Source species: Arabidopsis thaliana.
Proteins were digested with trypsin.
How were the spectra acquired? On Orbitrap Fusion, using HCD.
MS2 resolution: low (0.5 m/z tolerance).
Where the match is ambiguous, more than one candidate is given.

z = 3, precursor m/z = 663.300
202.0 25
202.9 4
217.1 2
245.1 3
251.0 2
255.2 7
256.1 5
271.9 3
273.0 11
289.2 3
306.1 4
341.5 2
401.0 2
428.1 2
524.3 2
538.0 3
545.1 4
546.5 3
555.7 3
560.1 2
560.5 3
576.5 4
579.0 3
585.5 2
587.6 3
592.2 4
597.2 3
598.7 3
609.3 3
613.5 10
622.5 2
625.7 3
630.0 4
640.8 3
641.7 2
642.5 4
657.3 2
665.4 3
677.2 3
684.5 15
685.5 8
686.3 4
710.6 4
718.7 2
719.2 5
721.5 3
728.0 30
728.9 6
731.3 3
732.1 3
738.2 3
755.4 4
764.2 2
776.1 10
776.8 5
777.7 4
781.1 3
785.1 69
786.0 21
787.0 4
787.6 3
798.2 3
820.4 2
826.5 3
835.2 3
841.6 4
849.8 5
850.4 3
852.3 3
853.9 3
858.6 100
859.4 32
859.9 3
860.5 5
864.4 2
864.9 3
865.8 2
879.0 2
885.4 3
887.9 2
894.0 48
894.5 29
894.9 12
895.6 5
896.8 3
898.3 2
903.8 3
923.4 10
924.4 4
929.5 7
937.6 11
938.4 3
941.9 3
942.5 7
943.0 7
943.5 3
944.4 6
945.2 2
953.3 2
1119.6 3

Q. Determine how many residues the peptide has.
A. 18 residues.

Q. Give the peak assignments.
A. 592.2 = y5 | 923.4 = y8 +PAY | 684.5 = y12++ | 728.0 = y13++ +S | 785.1 = y14++ +N | 858.6 = y15++ +F | 894.0 = y16++ +A | 937.6 = y17++ +S | 202.0 = b2 +NS | 273.0 = b3 +A | 245.1 = a3 | 776.1 = y14-H2O++ or y14-NH3++ | 924.4 = y8 M+1

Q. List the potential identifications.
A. NSAFNSSSNRPAYSSQDR
Certainty: 99%

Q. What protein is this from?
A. Villin-2 (VLN2, O81644), residues 765 to 782; the same sequence is also encoded elsewhere (other genes: 3).

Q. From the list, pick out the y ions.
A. y5, y8, y12, y13, y14, y15, y16 and y17.

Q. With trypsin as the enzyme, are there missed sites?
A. No site was missed.

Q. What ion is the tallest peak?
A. m/z 858.6 is identified as y15++, representing the last 15 residues (FNSSSNRPAYSSQDR), charge 2+.